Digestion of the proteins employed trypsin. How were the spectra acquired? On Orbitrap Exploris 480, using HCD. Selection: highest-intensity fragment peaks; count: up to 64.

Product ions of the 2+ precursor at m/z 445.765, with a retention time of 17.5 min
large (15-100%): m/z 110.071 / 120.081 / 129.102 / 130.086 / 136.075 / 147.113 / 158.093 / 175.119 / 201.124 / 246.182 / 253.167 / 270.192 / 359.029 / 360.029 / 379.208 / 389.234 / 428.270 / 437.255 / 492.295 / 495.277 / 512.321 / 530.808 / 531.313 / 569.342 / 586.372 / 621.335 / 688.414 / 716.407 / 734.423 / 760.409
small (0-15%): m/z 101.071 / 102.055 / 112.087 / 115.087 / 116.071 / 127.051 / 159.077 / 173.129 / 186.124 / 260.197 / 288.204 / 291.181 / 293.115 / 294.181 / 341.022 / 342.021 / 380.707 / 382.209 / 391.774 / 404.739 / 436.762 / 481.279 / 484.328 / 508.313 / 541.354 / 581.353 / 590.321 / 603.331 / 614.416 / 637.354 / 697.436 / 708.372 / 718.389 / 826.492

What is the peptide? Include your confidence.
1. LRELGFR, very strong

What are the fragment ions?
y_1 (175.119), y_3 (379.208), y_4 (492.295), y_5 (621.335), b_2 (270.192), b_4 (512.321), b_5 (569.342), b_6 (716.407), y_1-NH3 (158.093), y_5-H2O (603.331), y_6-NH3 (760.409), y_6-NH3++ (380.707), b_2-NH3 (253.167), b_3-NH3 (382.209), a_6 (688.414), parent-H2O++ (436.762), parent-NH3++ (437.255), Imm-E (102.055), Imm-R-NH3 (112.087), Imm-F (120.081)